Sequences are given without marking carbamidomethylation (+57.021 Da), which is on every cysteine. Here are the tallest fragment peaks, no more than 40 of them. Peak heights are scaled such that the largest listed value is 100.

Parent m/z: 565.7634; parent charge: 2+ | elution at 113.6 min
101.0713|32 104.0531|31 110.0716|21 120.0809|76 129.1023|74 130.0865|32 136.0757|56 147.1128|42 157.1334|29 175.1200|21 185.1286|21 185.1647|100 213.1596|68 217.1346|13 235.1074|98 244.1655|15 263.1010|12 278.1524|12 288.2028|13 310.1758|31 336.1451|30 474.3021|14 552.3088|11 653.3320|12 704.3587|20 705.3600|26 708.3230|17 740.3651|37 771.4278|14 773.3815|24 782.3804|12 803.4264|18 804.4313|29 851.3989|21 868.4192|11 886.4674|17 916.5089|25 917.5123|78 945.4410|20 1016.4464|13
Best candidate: DFQGMLEYK (very high)
Precursor error: +0.8 ppm | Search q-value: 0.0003 | Organism: Homo sapiens | Residues the ladder does not order: D1-F2, G4-M5, L6-E7
Fragment ions: 235.11: a2 | 120.08: immonium F | 129.10: y1-H2O | 136.08: immonium Y | 147.11: y1 | 740.37: y6 | 130.09: y1-NH3 | 101.07: immonium Q | 310.18: y2 | 104.05: immonium M | 851.40: y7-NH3 | 263.10: b2 | 552.31: y4 | 868.42: y7

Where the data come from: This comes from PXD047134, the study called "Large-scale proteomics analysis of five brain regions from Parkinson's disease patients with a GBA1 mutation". Sample source (organism): Homo sapiens. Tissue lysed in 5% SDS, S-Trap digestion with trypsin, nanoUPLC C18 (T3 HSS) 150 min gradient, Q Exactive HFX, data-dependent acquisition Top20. Sample details: material: brain tissue; clinical group: idiopathic Parkinson's disease. Protein digestion was performed with trypsin. Precursors were fragmented using HCD.